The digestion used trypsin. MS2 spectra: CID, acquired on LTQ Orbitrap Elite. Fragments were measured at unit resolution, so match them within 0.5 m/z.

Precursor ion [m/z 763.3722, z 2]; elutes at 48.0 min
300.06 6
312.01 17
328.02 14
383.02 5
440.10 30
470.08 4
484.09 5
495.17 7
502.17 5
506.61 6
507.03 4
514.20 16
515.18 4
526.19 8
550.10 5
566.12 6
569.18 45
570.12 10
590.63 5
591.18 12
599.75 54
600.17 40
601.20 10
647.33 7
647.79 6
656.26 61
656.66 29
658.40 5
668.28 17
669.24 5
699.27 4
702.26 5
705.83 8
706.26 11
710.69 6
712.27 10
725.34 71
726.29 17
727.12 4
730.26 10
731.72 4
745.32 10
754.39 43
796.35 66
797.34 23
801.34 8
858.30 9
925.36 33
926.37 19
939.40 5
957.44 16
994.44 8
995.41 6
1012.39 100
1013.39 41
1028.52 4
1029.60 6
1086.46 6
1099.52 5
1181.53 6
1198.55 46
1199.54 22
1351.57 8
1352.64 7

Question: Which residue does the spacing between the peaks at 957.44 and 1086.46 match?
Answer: The interval measures 129.02 and matches glutamate (E), residue mass 129.04.

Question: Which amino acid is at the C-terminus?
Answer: Arginine (R).

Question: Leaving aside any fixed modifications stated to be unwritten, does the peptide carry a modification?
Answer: No, nothing to report.

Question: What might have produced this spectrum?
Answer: DVIWSEAGVEGAHR
Match probability: 99%
Alternatives: none close

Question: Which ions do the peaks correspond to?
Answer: 300.06 [a_3], 312.01 [y_2], 328.02 [b_3], 383.02 [y_3], 440.10 [y_4], 506.61 [y_10++], 514.20 [b_4], 515.18 [b_4 13C], 569.18 [y_5], 570.12 [y_5 13C], 599.75 [y_11++], 601.20 [b_5], 656.26 [y_12++], 668.28 [y_6], 669.24 [y_6 13C], 702.26 [a_6], 706.26 [y_13++], 712.27 [b_6-H2O], 725.34 [y_7], 726.29 [y_7 13C], 730.26 [b_6], 754.39 [precursor-H2O++], 796.35 [y_8], 797.34 [y_8 13C], 801.34 [b_7], 858.30 [b_8], 925.36 [y_9], 926.37 [y_9 13C], 939.40 [b_9-H2O], 957.44 [b_9], 994.44 [y_10-H2O], 1012.39 [y_10], 1013.39 [y_10 13C], 1086.46 [b_10], 1181.53 [y_11-NH3], 1198.55 [y_11], 1199.54 [y_11 13C], 1351.57 [b_13], 1352.64 [b_13 13C]